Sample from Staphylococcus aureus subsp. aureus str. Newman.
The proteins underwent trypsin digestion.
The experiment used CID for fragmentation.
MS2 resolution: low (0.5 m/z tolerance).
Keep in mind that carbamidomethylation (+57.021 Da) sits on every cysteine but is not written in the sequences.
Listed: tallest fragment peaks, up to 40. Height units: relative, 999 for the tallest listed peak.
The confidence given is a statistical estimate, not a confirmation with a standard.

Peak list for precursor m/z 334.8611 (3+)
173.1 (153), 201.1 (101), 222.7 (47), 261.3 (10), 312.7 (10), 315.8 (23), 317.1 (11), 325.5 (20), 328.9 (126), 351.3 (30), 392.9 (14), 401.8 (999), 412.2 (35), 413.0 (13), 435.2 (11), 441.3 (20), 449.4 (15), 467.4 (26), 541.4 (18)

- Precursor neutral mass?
  A neutral mass of 1001.561 Da follows from (m/z − 1.00728) × 3.

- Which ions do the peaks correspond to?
    222.7 y3(2+)
  315.8 y5(2+)
  351.3 y6(2+)
  401.8 y7(2+)
  201.1 b2
  412.2 b5-18
  173.1 a2
  328.9 prec-18(3+)

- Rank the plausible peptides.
  SITAGELRR
Conf.: 0.99

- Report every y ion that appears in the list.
  y3, y5, y6 and y7.